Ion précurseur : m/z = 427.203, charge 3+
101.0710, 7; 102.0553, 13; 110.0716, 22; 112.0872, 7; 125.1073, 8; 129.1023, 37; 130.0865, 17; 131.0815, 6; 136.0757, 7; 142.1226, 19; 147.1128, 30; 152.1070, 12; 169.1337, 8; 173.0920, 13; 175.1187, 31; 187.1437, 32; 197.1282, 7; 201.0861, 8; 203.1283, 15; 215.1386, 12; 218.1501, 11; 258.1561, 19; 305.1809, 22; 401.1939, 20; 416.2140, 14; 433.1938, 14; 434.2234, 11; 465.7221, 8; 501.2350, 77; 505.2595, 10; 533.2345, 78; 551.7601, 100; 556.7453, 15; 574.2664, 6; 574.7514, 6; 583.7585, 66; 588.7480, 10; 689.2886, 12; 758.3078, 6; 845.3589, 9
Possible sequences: {"LTAEEREEM[+15.9949]R": "high"}
Modifications: oxidation on M9 | Elemental formula: C50H86N16O21S | Cleavages seen: 4 of 9 | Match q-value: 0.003 | Order not fixed by the main ion series: A3-E4, E5-M9
Matched peaks: {"imm. E": 102.0553, "imm. R-NH3": 112.0872, "y1": 175.1187, "a2": 187.1437, "b2-H2O": 197.1282, "b2": 215.1386, "y2-CH4SO": 258.1561, "y6-CH4SO 2+": 401.1939, "y6 2+": 433.1938, "y8-CH4SO 2+": 501.2350, "y8 2+": 533.2345, "y9-CH4SO 2+": 551.7601, "y9-H2O 2+": 574.7514, "y9 2+": 583.7585}

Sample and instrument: The material is from Marchantia polymorpha. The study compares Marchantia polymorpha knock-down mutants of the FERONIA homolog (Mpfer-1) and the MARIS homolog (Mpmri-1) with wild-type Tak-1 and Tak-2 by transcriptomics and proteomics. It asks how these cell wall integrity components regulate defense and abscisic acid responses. The sample: run type: fraction series; material: thallus with rhizoids; pooled conditions: Tak-1, Tak-2, Mpfer-1, Mpmri-1; extract: strong cation exchange fractionation; fraction: SCX fraction 7. The enzyme used for digestion was trypsin. Precursors were fragmented using HCD; instrument: Q Exactive Plus.